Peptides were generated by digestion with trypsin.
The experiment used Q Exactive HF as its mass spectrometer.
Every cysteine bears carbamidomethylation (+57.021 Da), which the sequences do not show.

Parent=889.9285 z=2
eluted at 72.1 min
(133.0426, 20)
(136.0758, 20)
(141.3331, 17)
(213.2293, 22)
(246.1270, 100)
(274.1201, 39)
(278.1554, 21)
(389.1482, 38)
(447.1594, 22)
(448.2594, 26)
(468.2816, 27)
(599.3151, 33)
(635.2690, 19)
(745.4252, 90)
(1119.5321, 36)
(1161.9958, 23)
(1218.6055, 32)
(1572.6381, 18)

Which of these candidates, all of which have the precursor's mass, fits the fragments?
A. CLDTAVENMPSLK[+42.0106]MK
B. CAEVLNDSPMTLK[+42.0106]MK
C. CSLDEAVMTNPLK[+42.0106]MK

Chosen: A (CLDTAVENMPSLK[+42.0106]MK). Matched b and y ions by option: 7 for A, 2 for B and 2 for C.

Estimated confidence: 98%
Identified fragments: 133.0426 -> a1, 246.1270 -> a2, 274.1201 -> b2, 278.1554 -> y2, 389.1482 -> b3, 448.2594 -> y3, 468.2816 -> int(PSLK[+42.0106]), 745.4252 -> y6, 1119.5321 -> y9, 1218.6055 -> y10